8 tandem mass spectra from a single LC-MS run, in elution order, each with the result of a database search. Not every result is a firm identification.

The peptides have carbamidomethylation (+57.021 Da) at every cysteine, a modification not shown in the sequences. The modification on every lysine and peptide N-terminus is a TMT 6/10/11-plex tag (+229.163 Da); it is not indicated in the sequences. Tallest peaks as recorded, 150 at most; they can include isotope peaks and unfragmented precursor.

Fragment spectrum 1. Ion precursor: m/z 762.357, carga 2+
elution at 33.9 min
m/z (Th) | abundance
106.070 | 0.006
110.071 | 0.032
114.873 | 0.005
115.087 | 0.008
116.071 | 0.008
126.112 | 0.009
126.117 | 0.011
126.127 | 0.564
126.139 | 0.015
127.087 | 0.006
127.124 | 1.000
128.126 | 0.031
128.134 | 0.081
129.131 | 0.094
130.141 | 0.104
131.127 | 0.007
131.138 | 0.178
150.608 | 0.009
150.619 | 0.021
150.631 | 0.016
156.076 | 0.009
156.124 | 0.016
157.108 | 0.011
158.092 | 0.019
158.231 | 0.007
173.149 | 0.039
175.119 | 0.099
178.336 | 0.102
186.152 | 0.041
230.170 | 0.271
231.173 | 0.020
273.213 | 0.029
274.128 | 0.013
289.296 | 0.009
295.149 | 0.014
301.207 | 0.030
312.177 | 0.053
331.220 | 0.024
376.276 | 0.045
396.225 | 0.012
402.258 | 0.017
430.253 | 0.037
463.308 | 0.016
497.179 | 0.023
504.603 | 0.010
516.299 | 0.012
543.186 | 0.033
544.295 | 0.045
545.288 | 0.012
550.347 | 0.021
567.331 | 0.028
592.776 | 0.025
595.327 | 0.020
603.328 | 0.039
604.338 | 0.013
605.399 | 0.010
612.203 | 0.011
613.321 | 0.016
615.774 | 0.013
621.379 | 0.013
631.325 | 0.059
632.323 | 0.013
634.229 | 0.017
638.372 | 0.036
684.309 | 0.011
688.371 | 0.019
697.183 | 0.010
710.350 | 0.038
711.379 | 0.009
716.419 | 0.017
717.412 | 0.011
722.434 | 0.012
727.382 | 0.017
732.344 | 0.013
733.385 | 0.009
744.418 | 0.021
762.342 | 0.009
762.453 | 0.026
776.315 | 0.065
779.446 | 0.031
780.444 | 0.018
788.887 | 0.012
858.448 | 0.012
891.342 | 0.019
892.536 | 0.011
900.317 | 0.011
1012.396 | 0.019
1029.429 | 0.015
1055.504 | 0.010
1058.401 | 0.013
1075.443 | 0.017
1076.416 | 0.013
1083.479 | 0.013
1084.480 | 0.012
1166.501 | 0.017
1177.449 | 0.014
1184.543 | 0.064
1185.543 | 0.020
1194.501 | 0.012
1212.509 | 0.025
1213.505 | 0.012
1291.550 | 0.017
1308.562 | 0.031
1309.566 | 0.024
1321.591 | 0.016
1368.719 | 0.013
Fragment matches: 175.119 -> y1+ +R, 312.177 -> y2+ +H, 331.220 -> b1+ +T, 595.327 -> b3+ +LE[Cation:Na], 710.350 -> b4+ +D, 1083.479 -> b7+ +QMN, 157.108 -> y1-H2O+, 158.092 -> y1-NH3+, 295.149 -> y2-NH3+, 567.331 -> a3+, 1055.504 -> a7+, 110.071 -> immonium H, 230.170 -> tag ion, 126.117 -> tag reporter, 126.127 -> tag reporter, 127.124 -> tag reporter, 128.126 -> tag reporter, 128.134 -> tag reporter, 129.131 -> tag reporter, 130.141 -> tag reporter, 131.138 -> tag reporter, 231.173 -> tag ion 13C, 1084.480 -> b7+ 13C
ID: TLEDQMNEHR + a sodium ion in place of a proton (+21.982 Da) (site open), highly likely, 90%

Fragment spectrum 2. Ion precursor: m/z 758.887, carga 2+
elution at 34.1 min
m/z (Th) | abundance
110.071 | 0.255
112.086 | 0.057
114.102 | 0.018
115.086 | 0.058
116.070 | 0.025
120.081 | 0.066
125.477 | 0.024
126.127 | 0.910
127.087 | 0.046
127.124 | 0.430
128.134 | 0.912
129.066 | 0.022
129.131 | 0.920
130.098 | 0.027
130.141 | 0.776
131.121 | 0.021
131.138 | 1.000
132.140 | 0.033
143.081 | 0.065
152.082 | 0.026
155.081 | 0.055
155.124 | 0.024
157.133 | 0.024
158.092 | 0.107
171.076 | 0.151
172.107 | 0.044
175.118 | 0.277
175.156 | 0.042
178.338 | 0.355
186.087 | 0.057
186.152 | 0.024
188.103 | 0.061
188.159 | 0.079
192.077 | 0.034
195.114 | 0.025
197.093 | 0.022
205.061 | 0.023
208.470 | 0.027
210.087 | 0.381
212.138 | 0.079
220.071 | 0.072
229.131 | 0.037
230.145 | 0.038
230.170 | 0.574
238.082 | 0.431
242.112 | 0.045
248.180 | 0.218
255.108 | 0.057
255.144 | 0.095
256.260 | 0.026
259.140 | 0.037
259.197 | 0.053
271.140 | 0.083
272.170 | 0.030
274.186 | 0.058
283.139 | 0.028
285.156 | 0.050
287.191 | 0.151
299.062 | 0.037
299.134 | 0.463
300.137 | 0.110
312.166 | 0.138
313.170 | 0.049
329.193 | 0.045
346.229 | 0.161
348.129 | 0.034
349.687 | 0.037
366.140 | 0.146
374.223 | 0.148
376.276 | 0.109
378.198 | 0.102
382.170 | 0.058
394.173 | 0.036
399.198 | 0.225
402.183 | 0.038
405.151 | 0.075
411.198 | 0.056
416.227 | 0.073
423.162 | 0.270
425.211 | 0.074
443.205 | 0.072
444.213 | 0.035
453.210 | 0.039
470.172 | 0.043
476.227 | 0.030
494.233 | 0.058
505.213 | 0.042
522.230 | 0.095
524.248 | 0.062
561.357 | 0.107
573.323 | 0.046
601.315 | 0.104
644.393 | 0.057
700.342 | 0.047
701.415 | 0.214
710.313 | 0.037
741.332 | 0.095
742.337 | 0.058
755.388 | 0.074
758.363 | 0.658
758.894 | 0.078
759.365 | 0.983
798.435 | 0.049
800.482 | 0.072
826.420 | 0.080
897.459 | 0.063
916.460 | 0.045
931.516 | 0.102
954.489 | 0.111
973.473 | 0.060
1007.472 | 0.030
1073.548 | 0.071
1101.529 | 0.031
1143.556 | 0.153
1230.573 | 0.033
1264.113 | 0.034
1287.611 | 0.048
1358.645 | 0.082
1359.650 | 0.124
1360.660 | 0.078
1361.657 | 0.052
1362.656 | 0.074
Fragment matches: 175.118 -> y1+ +R, 416.227 -> y4+ +P[Oxidation]GA, 916.460 -> y10+, 973.473 -> y11+ +G, 1143.556 -> y13+ +P[Oxidation]G, 1230.573 -> y14+ +S, 287.191 -> b1+ +G, 374.223 -> b2+ +S, 601.315 -> b5+ +P[Oxidation]GG, 755.388 -> b7+ +PG, 826.420 -> b8+ +A, 897.459 -> b9+ +A, 954.489 -> b10+ +G, 1101.529 -> b11+ +F, 158.092 -> y1-NH3+, 229.131 -> y2-NH3+, 399.198 -> y4-NH3+, 259.197 -> a1+, 346.229 -> a2+, 1073.548 -> a11+, 242.112 -> int P[Oxidation]GA, 283.139 -> int GPGA, 382.170 -> int P[Oxidation]GGPG, 453.210 -> int P[Oxidation]GGPGA, 112.086 -> immonium R-NH3, 120.081 -> immonium F, 230.170 -> tag ion, 126.127 -> tag reporter, 127.124 -> tag reporter, 128.134 -> tag reporter, 129.131 -> tag reporter, 130.141 -> tag reporter, 131.138 -> tag reporter, 132.140 -> tag reporter 13C
ID: GSP[Oxidation]GGPGAAGFP[Oxidation]GAR, more likely than not, 75%

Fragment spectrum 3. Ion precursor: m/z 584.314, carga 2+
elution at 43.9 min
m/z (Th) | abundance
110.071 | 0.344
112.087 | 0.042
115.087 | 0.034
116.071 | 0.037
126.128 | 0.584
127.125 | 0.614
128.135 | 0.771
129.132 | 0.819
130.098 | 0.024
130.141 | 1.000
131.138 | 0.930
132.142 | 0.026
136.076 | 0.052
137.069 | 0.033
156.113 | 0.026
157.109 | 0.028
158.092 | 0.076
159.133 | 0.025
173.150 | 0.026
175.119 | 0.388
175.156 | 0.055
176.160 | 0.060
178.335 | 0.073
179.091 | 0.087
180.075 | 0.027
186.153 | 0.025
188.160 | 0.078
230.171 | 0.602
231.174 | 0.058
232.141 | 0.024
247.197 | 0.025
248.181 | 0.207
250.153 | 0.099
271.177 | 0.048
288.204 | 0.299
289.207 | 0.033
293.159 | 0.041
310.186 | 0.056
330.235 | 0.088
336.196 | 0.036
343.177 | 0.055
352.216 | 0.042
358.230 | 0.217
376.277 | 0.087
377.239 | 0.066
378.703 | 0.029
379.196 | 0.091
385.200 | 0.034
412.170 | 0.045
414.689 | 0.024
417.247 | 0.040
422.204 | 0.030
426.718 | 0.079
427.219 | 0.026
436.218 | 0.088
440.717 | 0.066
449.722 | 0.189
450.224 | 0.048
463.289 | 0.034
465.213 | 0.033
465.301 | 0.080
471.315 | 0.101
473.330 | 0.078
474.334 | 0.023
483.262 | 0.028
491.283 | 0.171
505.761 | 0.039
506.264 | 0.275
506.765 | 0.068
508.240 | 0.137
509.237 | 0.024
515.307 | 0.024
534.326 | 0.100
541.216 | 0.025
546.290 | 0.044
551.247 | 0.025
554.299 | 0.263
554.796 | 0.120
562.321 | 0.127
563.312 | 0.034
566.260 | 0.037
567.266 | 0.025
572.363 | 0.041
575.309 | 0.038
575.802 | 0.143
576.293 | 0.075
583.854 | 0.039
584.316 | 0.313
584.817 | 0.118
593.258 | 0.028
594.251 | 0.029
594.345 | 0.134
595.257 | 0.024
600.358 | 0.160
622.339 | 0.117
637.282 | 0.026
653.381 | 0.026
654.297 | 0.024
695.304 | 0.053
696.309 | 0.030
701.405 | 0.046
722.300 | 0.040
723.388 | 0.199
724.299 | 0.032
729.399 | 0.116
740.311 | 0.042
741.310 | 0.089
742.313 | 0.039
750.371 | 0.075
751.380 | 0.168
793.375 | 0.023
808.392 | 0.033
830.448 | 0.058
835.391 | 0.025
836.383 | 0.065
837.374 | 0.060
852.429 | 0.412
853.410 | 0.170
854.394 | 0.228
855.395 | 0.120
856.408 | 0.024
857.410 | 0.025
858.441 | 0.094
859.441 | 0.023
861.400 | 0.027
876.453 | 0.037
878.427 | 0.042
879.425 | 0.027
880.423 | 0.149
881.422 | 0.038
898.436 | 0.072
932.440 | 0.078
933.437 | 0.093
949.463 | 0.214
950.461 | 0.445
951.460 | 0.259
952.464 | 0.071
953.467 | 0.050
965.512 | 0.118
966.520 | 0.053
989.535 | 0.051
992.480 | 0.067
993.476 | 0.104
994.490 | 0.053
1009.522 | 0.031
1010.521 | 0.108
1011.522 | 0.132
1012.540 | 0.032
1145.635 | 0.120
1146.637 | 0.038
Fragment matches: 175.119 -> y1+ +R, 288.204 -> y2+ +L, 417.247 -> y3+ +E, 546.290 -> y4+ +E, 358.230 -> b1+ +Q, 471.315 -> b2+ +L, 622.339 -> b3+ +E[Cation:Na], 751.380 -> b4+ +E, 880.423 -> b5+ +E, 157.109 -> y1-H2O+, 158.092 -> y1-NH3+, 271.177 -> y2-NH3+, 793.375 -> y6-NH3+, 330.235 -> a1+, 594.345 -> a3+, 723.388 -> a4+, 852.429 -> a5+, 575.309 -> prec-H2O++, 575.802 -> prec-NH3++, 584.316 -> prec++, 112.087 -> immonium R-NH3, 230.171 -> tag ion, 126.128 -> tag reporter, 127.125 -> tag reporter, 128.135 -> tag reporter, 129.132 -> tag reporter, 130.141 -> tag reporter, 131.138 -> tag reporter, 132.142 -> tag reporter 13C, 231.174 -> tag ion 13C, 289.207 -> y2+ 13C, 584.817 -> prec++ 13C, 881.422 -> b5+ 13C
ID: QLEEELR with a sodium ion in place of a proton (+21.982 Da); the site is not settled, highly likely, 90%

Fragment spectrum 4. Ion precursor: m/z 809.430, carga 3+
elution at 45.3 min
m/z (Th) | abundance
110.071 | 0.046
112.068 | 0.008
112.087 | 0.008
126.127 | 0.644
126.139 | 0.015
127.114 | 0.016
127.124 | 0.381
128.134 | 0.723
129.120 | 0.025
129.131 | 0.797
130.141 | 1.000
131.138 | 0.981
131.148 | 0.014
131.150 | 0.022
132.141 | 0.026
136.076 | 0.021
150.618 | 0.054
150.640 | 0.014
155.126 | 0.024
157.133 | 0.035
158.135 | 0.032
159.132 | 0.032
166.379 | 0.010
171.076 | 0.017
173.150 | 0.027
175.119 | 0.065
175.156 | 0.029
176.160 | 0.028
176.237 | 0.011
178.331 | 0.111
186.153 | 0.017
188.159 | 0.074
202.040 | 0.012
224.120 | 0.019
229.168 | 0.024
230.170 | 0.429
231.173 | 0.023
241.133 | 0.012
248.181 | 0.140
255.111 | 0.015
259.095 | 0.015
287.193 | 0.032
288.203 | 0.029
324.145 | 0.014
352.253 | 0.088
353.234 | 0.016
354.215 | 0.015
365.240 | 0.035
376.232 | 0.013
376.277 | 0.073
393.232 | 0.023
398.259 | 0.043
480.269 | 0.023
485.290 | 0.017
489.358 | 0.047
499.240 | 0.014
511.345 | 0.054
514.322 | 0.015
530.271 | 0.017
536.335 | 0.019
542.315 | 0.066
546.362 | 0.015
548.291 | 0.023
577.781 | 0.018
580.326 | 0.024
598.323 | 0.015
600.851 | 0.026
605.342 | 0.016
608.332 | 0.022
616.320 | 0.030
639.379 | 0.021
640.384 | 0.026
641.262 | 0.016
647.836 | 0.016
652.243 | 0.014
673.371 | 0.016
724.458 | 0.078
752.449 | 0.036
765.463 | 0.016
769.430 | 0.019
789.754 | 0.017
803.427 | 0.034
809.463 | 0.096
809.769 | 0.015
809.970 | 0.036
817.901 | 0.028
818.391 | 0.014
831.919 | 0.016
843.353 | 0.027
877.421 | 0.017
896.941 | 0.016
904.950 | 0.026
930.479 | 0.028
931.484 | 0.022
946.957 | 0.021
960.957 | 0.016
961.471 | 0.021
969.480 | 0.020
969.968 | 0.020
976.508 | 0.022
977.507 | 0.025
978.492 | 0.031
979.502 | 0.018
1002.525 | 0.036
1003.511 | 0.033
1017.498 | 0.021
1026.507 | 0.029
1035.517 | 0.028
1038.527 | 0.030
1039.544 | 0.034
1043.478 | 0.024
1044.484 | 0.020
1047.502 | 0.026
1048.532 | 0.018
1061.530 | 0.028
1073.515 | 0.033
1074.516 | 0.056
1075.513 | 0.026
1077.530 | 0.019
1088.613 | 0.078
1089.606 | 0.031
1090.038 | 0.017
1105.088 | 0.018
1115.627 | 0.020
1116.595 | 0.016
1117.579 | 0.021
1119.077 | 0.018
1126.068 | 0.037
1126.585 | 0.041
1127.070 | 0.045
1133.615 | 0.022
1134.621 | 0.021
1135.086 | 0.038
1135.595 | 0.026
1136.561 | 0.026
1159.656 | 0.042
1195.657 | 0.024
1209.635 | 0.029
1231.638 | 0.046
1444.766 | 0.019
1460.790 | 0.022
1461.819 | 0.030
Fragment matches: 376.277 -> y1+ +K, 489.358 -> y2+ +I, 1039.544 -> y6+, 1195.657 -> y7+ +R, 598.323 -> y7++, 393.232 -> b1+ +Y, 480.269 -> b2+ +S, 608.332 -> b3+ +Q, 1116.595 -> b5+ +KE[Cation:Na], 1231.638 -> b6+ +D, 616.320 -> b6++, 904.950 -> b10++, 969.480 -> b11++ +E, 831.919 -> b9-NH3++, 960.957 -> b11-NH3++, 1017.498 -> b12-NH3++, 365.240 -> a1+, 580.326 -> a3+, 1088.613 -> a5+, 803.427 -> prec-H2O+++, 112.087 -> immonium R-NH3, 136.076 -> immonium Y, 230.170 -> tag ion, 126.127 -> tag reporter, 127.124 -> tag reporter, 128.134 -> tag reporter, 129.131 -> tag reporter, 130.141 -> tag reporter, 131.138 -> tag reporter, 131.148 -> tag reporter, 131.150 -> tag reporter, 132.141 -> tag reporter 13C, 231.173 -> tag ion 13C
ID: YSQKEDRYEEEIK, carrying a sodium ion in place of a proton (+21.982 Da) at an undetermined site, highly likely, 90%

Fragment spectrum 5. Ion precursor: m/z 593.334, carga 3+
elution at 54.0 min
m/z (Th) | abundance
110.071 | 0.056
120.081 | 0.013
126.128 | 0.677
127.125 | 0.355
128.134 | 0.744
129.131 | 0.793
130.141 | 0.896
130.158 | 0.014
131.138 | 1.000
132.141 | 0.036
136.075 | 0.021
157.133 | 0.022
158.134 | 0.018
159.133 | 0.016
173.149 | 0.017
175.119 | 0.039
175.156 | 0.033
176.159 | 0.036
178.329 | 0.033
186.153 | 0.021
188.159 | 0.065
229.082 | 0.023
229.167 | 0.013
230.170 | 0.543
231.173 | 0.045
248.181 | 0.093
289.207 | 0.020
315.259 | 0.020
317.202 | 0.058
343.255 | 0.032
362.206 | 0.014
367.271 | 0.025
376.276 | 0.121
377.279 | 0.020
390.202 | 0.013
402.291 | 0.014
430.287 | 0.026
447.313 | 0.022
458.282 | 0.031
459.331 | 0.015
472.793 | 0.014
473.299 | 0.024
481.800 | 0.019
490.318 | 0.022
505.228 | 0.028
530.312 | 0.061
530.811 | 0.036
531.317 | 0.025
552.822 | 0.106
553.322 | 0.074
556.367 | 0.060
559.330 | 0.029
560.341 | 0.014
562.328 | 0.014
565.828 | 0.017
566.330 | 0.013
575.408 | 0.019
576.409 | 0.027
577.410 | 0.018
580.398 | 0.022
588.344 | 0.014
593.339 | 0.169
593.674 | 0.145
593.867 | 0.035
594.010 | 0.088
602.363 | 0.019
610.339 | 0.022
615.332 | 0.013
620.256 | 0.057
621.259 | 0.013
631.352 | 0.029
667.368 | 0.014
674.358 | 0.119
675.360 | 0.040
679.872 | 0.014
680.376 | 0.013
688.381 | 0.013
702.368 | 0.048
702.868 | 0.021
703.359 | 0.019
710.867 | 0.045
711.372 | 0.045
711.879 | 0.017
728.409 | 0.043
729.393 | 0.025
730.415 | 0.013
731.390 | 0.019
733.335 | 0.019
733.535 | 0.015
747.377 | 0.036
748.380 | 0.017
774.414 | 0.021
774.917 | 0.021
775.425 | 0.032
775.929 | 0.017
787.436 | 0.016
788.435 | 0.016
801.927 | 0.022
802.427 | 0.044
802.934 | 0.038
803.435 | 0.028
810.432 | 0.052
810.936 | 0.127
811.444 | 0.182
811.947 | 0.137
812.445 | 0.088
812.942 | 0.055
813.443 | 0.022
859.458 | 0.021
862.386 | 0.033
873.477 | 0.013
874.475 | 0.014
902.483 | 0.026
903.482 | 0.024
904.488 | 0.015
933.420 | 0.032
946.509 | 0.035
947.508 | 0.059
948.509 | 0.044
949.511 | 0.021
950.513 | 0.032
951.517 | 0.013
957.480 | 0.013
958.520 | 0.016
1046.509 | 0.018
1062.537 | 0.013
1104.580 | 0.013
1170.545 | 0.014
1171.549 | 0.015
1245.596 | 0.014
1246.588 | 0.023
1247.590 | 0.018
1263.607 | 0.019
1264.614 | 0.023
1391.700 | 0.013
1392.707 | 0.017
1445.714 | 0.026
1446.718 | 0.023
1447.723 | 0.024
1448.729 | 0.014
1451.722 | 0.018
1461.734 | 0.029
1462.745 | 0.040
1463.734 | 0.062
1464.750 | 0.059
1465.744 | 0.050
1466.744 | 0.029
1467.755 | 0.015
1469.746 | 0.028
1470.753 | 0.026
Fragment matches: no assignments
ID: unknown

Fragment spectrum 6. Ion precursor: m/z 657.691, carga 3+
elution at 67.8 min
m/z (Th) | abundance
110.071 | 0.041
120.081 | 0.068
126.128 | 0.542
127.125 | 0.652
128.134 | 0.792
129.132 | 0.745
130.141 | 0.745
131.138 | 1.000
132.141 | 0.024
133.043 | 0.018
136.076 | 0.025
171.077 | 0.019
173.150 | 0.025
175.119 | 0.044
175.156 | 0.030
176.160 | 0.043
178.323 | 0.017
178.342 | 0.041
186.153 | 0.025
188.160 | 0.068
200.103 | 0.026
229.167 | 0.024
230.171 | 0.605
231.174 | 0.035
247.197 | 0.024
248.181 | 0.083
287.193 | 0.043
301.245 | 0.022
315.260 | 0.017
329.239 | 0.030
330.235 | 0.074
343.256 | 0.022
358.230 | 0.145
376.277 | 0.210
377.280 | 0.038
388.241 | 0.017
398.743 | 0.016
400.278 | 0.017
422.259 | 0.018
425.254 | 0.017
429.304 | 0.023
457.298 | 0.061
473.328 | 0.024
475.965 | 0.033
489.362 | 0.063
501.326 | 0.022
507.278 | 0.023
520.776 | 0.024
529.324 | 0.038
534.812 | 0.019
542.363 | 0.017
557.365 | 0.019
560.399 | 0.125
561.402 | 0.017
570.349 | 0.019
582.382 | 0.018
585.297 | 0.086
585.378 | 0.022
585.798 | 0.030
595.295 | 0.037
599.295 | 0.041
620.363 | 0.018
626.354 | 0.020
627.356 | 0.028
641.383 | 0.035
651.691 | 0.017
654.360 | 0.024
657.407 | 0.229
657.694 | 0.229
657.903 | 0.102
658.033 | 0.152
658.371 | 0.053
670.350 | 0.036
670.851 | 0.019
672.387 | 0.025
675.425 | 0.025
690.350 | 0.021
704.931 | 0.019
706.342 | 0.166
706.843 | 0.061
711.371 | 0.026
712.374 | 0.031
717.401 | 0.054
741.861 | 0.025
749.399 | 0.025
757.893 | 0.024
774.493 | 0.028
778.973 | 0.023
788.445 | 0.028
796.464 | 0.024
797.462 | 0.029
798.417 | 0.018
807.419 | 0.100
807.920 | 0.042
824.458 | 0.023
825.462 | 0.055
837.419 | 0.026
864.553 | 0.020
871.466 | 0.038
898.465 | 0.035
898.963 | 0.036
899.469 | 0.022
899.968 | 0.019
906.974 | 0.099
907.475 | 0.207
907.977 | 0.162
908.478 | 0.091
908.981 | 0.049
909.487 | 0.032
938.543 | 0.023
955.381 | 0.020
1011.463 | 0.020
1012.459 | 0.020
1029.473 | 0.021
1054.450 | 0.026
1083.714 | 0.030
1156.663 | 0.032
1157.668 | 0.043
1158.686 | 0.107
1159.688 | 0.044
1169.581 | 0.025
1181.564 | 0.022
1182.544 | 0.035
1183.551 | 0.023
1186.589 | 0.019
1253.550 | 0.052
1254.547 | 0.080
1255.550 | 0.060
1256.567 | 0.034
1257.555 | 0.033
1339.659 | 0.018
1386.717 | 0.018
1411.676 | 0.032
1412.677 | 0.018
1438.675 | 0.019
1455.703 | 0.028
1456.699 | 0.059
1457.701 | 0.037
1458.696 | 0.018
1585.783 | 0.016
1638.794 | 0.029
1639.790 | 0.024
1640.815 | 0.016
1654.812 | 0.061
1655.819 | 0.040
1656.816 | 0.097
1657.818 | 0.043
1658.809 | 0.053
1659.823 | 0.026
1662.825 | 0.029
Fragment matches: 376.277 -> y1+ +K, 489.362 -> y2+ +L, 560.399 -> y3+ +A, 675.425 -> y4+ +D, 774.493 -> y5+ +V, 1186.589 -> y8+ +TCE[Cation:Na], 1386.717 -> y10+ +SL, 757.893 -> y11++ +Q, 807.419 -> y12++ +V, 358.230 -> b1+ +Q, 457.298 -> b2+ +V, 672.387 -> b4+ +QS, 1411.676 -> b10+, 1169.581 -> y8-NH3+, 798.417 -> y12-H2O++, 330.235 -> a1+, 429.304 -> a2+, 557.365 -> a3+, 651.691 -> prec-H2O+++, 657.694 -> prec+++, 133.043 -> immonium C(cam), 230.171 -> tag ion, 126.128 -> tag reporter, 127.125 -> tag reporter, 128.134 -> tag reporter, 129.132 -> tag reporter, 130.141 -> tag reporter, 131.138 -> tag reporter, 132.141 -> tag reporter 13C, 231.174 -> tag ion 13C, 377.280 -> y1+ 13C, 561.402 -> y3+ 13C, 658.033 -> prec+++ 13C, 658.371 -> prec+++ 13C2, 807.920 -> y12++ 13C, 1412.677 -> b10+ 13C
ID: QVQSLTCEVDALK plus a sodium ion in place of a proton (+21.982 Da), site not determined, highly likely, 90%

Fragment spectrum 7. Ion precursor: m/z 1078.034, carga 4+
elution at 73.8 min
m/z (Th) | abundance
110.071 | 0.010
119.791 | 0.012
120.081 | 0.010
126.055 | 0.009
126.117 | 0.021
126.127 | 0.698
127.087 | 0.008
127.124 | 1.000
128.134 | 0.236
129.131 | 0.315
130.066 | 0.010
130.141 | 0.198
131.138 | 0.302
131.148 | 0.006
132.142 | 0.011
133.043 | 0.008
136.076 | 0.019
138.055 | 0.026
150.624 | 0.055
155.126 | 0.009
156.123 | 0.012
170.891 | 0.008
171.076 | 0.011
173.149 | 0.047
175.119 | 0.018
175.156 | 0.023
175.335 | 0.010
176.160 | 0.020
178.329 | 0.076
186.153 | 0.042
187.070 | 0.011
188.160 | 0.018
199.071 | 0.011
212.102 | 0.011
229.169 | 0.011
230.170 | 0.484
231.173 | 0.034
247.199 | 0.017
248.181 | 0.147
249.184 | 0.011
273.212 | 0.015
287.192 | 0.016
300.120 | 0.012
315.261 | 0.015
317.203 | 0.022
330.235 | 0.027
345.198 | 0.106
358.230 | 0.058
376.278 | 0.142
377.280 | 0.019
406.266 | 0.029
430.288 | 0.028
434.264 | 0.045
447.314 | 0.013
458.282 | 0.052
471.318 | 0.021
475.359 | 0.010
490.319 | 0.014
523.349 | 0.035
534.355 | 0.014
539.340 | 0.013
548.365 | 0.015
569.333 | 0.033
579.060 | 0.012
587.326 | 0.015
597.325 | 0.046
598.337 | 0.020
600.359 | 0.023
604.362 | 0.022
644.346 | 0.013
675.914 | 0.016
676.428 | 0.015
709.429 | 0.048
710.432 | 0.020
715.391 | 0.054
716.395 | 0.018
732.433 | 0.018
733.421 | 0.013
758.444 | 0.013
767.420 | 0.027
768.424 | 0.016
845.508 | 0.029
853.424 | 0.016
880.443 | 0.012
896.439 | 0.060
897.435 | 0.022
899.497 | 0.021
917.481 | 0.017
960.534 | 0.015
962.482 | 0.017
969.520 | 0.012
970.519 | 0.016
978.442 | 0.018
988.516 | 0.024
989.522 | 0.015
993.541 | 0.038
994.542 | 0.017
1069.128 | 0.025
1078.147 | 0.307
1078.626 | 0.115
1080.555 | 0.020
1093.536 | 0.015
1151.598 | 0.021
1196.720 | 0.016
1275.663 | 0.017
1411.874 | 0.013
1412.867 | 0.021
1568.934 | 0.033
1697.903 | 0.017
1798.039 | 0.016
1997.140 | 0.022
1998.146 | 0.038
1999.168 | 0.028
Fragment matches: 376.278 -> y1+ +K, 523.349 -> y2+ +F, 709.429 -> y3+ +W, 675.914 -> y7++, 733.421 -> y8++ +D, 358.230 -> b1+ +Q, 471.318 -> b2+ +L, 600.359 -> b3+ +E, 715.391 -> b4+ +D, 917.481 -> b6+ +TT, 988.516 -> b7+ +A, 1151.598 -> b8+ +Y, 970.519 -> b7-H2O+, 330.235 -> a1+, 120.081 -> immonium F, 133.043 -> immonium C(cam), 136.076 -> immonium Y, 230.170 -> tag ion, 126.117 -> tag reporter, 126.127 -> tag reporter, 127.124 -> tag reporter, 128.134 -> tag reporter, 129.131 -> tag reporter, 130.141 -> tag reporter, 131.138 -> tag reporter, 131.148 -> tag reporter, 132.142 -> tag reporter 13C, 231.173 -> tag ion 13C, 377.280 -> y1+ 13C, 710.432 -> y3+ 13C, 716.395 -> b4+ 13C, 989.522 -> b7+ 13C
ID: QLEDTTAYCGERVELECEVSEDDANVKWFK at M+1, highly likely, 90%
Calculated monoisotopic mass: 4307.0971 Da

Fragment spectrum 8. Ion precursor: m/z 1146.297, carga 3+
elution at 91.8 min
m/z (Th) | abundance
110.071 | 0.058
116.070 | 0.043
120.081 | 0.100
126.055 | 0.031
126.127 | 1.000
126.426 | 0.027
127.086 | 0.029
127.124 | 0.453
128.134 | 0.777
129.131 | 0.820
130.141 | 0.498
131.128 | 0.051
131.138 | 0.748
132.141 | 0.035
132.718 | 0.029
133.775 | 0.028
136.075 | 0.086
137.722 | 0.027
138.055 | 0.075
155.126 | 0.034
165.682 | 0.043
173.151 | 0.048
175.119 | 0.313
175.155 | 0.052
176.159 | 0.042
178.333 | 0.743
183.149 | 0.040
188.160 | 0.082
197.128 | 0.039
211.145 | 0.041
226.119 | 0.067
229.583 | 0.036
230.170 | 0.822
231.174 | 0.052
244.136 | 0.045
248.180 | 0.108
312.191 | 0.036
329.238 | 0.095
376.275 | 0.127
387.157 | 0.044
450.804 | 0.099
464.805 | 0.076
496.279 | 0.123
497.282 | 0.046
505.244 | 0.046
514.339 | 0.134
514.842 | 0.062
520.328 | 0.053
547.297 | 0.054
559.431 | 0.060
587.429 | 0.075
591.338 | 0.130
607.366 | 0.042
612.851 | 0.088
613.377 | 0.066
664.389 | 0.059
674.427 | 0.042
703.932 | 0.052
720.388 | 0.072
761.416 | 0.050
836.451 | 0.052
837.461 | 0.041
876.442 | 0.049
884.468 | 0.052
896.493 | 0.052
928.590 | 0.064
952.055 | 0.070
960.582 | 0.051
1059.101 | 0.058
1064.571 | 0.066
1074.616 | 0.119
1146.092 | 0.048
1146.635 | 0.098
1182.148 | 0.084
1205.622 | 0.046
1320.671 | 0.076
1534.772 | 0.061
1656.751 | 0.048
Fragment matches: 175.119 -> y1+ +R, 761.416 -> y7+, 1074.616 -> y10+ +VLT, 1320.671 -> y12+ +MD, 1534.772 -> y14+ +VD, 1205.622 -> y23++, 587.429 -> b1+ +K, 928.590 -> b4+ +QNV, 464.805 -> b4++, 514.339 -> b5++ +V, 613.377 -> b7++ +PT, 952.055 -> b14++, 1059.101 -> b16++ +VD, 1182.148 -> b18++ +MD, 559.431 -> a1+, 230.170 -> tag ion, 126.127 -> tag reporter, 127.124 -> tag reporter, 128.134 -> tag reporter, 129.131 -> tag reporter, 130.141 -> tag reporter, 131.138 -> tag reporter, 132.141 -> tag reporter 13C, 231.174 -> tag ion 13C, 514.842 -> b5++ 13C
ID: KQNVVPTVLALGSDVDMDVLTTLSLGDR, carrying a sodium ion in place of a proton (+21.982 Da) at an undetermined site, about even, 40%

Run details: The sample comes from Homo sapiens. Sample conditions: material: lower extremity artery. Digestion enzyme: trypsin. The mass spectrometer used was TripleTOF 5600, with HCD as the fragmentation method.